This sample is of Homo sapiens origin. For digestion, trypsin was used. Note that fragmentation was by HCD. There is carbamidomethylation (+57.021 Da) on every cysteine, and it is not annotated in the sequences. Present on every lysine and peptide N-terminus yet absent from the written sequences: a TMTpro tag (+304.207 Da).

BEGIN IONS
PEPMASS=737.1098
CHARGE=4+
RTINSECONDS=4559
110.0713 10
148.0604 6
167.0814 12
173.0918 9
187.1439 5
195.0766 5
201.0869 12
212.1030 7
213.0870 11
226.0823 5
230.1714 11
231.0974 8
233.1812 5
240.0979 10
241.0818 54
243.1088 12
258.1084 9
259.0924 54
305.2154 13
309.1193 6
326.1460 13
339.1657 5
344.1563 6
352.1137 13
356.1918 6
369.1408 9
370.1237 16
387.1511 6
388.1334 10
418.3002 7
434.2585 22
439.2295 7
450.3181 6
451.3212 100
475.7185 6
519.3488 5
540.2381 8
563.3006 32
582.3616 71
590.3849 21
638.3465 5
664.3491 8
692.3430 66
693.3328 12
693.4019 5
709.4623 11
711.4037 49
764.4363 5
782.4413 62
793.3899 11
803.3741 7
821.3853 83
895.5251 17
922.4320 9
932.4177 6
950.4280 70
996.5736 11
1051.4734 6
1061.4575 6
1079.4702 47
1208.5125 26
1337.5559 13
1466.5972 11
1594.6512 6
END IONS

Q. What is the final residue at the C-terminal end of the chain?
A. Lysine, K.

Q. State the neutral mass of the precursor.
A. 2944.410 Da = 4 × (m/z − 1.00728).

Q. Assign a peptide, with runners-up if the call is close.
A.
- EEEEEEEEEQLNQTLAEMK | 99%

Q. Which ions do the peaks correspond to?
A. y(1) (451.3212); b(4) (821.3853); y(2) (582.3616); b(5) (950.4280); b(3) (692.3430); y(4) (782.4413); internal-EE-H2O (241.0818); internal-EE (259.0924); y(3) (711.4037); b(6) (1079.4702); b(2) (563.3006); b(7) (1208.5125); b(1) (434.2585); y(5) (895.5251); internal-EEE-H2O (370.1237); b(8) (1337.5559); cleaved tag (305.2154); internal-NQT-H2O (326.1460); internal-NQ (243.1088); internal-AE (201.0869); y(6) (996.5736); b(9) (1466.5972); a(4) (793.3899); internal-EQ-H2O (240.0979); internal-EEE (388.1334); internal-EEQ-H2O (369.1408); internal-EQ (258.1084); internal-AE-CO (173.0918); a(5) (922.4320); internal-EE-CO (231.0974); a(3) (664.3491); b(4)-H2O (803.3741); b(6)-H2O (1061.4575); b(5)-H2O (932.4177); b(10) (1594.6512); internal-NQT (344.1563); a(6) (1051.4734); internal-QLN (356.1918); internal-EEQ (387.1511); y(4)-H2O (764.4363)

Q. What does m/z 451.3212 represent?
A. The ion at m/z 451.3212 is y(1), corresponding to the last residue (K), charge 1+.

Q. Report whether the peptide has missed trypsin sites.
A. Zero missed sites.